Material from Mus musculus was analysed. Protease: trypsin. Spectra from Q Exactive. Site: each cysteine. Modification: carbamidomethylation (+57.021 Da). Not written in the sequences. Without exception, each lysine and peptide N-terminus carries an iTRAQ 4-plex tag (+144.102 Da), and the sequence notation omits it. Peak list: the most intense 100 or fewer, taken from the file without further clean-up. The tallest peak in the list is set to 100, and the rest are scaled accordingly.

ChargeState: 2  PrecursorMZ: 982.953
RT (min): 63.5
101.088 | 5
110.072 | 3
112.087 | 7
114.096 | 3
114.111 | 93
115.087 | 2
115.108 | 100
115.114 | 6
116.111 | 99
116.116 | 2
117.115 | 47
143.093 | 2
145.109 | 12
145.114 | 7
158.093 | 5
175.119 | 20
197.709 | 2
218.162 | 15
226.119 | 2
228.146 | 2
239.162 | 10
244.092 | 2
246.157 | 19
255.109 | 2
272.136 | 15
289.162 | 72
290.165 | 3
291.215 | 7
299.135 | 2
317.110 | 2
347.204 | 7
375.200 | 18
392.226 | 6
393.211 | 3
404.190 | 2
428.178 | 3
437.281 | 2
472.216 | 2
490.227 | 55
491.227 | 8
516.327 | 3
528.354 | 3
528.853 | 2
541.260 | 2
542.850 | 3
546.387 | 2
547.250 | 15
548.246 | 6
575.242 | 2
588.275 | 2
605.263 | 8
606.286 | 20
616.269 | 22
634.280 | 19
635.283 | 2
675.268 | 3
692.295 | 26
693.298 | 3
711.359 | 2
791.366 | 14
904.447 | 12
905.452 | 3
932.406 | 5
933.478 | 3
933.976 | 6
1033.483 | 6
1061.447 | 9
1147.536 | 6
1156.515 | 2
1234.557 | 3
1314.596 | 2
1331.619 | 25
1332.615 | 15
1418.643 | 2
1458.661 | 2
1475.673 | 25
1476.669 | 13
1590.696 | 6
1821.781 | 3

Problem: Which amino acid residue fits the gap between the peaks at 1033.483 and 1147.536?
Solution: Between the peaks lies a gap of 114.053, matching asparagine (N), for which the residue mass is 114.043.

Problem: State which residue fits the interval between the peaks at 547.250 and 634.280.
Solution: Peak-to-peak difference 87.030; matches serine (S), residue mass 87.032.

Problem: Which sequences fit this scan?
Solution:
1. TEDGSPSNELVSGGSDNR	almost certain, 99%

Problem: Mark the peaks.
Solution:
| m/z | ion |
|---|---|
| 112.09 | imm(R-NH3) |
| 114.11 | tag reporter |
| 115.11 | tag reporter |
| 115.11 | tag reporter |
| 116.11 | tag reporter |
| 116.12 | tag reporter |
| 117.12 | tag reporter |
| 145.11 | whole tag |
| 158.09 | y1-NH3 |
| 175.12 | y1 |
| 218.16 | a1 |
| 244.09 | internal NE |
| 246.16 | b1 |
| 272.14 | y2-NH3 |
| 289.16 | y2 |
| 290.17 | y2 13C |
| 299.14 | internal PSN |
| 317.11 | internal SDN |
| 347.20 | a2 |
| 375.20 | b2 |
| 404.19 | y3 |
| 428.18 | internal PSNE |
| 472.22 | b3-H2O |
| 490.23 | b3 |
| 491.23 | b3 13C |
| 541.26 | internal PSNEL |
| 547.25 | b4 |
| 548.25 | y5 |
| 605.26 | y6 |
| 606.29 | a5 |
| 616.27 | b5-H2O |
| 634.28 | b5 |
| 635.28 | b5 13C |
| 675.27 | y7-NH3 |
| 692.30 | y7 |
| 693.30 | y7 13C |
| 791.37 | y8 |
| 904.45 | y9 |
| 905.45 | y9 13C |
| 932.41 | b8 |
| 1033.48 | y10 |
| 1061.45 | b9 |
| 1147.54 | y11 |
| 1156.52 | b10-H2O |
| 1234.56 | y12 |
| 1314.60 | y13-NH3 |
| 1331.62 | y13 |
| 1332.62 | y13 13C |
| 1418.64 | y14 |
| 1458.66 | y15-NH3 |
| 1475.67 | y15 |
| 1476.67 | y15 13C |
| 1590.70 | y16 |

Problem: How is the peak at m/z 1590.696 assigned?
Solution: m/z 1590.696 is labelled y16, which refers to the last 16 residues (DGSPSNELVSGGSDNR), charge 1+.